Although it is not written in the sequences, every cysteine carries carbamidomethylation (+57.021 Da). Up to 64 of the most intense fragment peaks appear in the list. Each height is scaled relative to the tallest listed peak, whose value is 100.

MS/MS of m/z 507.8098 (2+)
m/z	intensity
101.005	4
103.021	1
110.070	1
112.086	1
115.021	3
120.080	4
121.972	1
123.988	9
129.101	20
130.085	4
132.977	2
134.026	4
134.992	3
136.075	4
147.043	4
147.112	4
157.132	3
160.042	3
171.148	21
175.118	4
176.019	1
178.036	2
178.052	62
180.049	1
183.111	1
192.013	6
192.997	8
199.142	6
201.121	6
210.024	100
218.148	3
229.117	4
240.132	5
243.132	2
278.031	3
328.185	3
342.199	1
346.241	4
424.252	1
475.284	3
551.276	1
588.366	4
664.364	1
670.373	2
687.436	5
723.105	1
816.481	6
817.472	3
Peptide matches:
1) VVEVLEKAK: near certain
Mods: none | Molecular formula: C46H83N11O14 | Calculated monoisotopic mass: 1013.6121 Da | Precursor mass error: -6.9 ppm | Taxon: Streptomyces coelicolor | Residues the ladder does not order: none
Peak annotations: 147.112 -> y1, 218.148 -> y2, 346.241 -> y3, 475.284 -> y4, 588.366 -> y5, 687.436 -> y6, 816.481 -> y7, 199.142 -> b2, 328.185 -> b3, 129.101 -> y1-H2O, 130.085 -> y1-NH3, 201.121 -> y2-NH3, 171.148 -> a2

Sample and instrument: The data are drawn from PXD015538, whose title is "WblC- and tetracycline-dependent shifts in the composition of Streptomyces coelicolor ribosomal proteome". The sample originates from Streptomyces coelicolor A3(2). The sample: strain: A3(2); material: 70S ribosome fraction; genotype: wblC deletion mutant; treatment: tetracycline; dose: 0.25 µg/ml; time: 2 h. The peptides come from proteins digested with trypsin. Fragmentation by HCD; spectra measured on Q Exactive.